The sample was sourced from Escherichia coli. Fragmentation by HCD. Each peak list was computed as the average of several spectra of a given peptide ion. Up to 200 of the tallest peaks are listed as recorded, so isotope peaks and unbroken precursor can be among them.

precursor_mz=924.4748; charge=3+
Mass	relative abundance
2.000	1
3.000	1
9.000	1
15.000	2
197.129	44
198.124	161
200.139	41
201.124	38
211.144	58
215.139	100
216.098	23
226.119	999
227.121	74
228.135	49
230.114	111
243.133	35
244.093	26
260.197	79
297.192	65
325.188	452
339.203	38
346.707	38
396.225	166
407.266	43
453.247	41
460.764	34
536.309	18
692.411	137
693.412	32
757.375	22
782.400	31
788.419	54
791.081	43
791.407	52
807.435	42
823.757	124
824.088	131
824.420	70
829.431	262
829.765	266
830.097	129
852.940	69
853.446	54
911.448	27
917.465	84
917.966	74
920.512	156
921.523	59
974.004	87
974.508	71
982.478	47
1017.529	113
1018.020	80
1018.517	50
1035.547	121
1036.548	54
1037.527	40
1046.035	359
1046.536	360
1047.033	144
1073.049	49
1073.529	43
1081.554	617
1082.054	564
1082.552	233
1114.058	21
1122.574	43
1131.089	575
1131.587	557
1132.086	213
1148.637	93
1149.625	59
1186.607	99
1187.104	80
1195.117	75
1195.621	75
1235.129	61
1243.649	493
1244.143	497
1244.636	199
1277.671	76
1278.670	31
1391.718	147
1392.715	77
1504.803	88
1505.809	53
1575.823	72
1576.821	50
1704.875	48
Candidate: [+43.0058]-EIPQVAGSLEEALNELDLDREFLK
Confidence: confident
Modifications: carbamylation on the N-terminus
Formula: C121H195N31O43
Calculated mass: 2770.4025 Da
Species: Escherichia coli
Stretches of unproven order: E1-I2, L23-K24
Annotated peaks: 198.124 internal PQ-CO; 200.139 internal QV-CO; 201.124 internal SL; 211.144 internal IP; 215.139 internal LE-CO; 216.098 internal AGS; 226.119 internal PQ; 227.121 internal PQ iso1; 228.135 internal QV; 243.133 internal LE; 244.093 internal NE; 260.197 y2; 325.188 internal PQV; 339.203 internal IPQ; 346.707 y5++; 396.225 internal PQVA; 407.266 y3; 453.247 internal PQVAG; 460.764 y7++; 536.309 y4; 692.411 y5; 693.412 y5 iso1; 788.419 y13++; 807.435 y6; 829.431 y22+++; 829.765 y22+++ iso1; 830.097 y22+++ iso2; 852.940 y14++; 853.446 y14++ iso1; 917.465 y15++; 917.966 y15++ iso1; 920.512 y7; 921.523 y7 iso1; 974.004 y16++; 974.508 y16++ iso1; 1017.529 y17++; 1018.020 y17++ iso1; 1018.517 y17++ iso2; 1035.547 y8; 1036.548 y8 iso1; 1037.527 y18-NH3++; 1046.035 y18++; 1046.536 y18++ iso1; 1047.033 y18++ iso2; 1073.049 y19-NH3++; 1081.554 y19++; 1082.054 y19++ iso1; 1082.552 y19++ iso2; 1122.574 y20-NH3++; 1131.089 y20++; 1131.587 y20++ iso1; 1132.086 y20++ iso2; 1148.637 y9; 1149.625 y9 iso1; 1186.607 y21-NH3++; 1187.104 y21-NH3++ iso1; 1195.117 y21++; 1195.621 y21++ iso1; 1235.129 y22-NH3++; 1243.649 y22++; 1244.143 y22++ iso1; 1244.636 y22++ iso2; 1277.671 y10; 1278.670 y10 iso1; 1391.718 y11; 1392.715 y11 iso1; 1504.803 y12; 1505.809 y12 iso1; 1575.823 y13; 1576.821 y13 iso1; 1704.875 y14